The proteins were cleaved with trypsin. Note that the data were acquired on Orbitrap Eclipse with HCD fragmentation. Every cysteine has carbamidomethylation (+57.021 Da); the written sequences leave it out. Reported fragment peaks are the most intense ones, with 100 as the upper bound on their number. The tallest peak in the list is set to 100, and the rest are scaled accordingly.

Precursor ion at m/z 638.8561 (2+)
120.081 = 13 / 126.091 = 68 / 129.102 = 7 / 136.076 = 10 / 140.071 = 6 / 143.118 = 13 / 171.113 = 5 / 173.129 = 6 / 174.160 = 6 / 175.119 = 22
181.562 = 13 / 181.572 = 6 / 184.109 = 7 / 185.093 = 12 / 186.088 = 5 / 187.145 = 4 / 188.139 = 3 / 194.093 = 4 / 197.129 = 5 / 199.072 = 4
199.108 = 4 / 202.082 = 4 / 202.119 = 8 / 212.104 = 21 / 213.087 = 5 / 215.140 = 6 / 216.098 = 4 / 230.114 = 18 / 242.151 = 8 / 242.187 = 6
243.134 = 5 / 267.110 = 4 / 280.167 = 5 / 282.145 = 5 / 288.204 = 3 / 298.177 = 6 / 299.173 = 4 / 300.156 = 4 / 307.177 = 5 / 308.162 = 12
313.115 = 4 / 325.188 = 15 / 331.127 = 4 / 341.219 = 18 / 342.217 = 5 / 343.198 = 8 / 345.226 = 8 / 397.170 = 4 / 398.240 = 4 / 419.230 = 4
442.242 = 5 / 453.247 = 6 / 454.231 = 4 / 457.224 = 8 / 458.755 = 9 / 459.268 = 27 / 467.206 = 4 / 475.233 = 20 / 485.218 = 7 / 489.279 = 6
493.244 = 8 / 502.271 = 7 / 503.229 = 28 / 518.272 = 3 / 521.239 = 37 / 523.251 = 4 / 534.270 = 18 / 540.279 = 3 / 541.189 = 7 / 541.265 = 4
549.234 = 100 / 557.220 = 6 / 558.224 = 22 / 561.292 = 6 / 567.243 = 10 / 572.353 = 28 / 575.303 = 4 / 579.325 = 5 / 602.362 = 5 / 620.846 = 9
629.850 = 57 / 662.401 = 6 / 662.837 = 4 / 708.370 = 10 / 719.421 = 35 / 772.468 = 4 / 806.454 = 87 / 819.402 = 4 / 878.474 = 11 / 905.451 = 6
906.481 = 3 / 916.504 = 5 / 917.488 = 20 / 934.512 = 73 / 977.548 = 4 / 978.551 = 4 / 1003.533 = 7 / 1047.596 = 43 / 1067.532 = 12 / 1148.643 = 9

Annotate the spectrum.
120.081 -> imm(F), 126.091 -> imm(K(ac)-NH3), 143.118 -> imm(K(ac)), 175.119 -> y1, 187.145 -> internal-TI-CO, 197.129 -> internal-TI-H2O, 202.119 -> a2, 212.104 -> b2-H2O, 213.087 -> b2-NH3, 215.140 -> internal-TI, 216.098 -> internal-QS, 230.114 -> b2, 242.151 -> internal-IQ, 325.188 -> b3-H2O, 343.198 -> b3, 345.226 -> y2, 398.240 -> internal-INK(ac), 442.242 -> y3-NH3, 453.247 -> b4-H2O, 454.231 -> b4-NH3, 458.755 -> y7-H2O++, 459.268 -> y3, 540.279 -> b5-H2O, 541.265 -> b5-NH3, 572.353 -> y4, 629.850 -> precursor-H2O++, 719.421 -> y5, 806.454 -> y6, 916.504 -> y7-H2O, 917.488 -> y7-NH3, 934.512 -> y7, 1047.596 -> y8, 1148.643 -> y9

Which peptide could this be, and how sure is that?
QTIQSFINK(ac)R 99%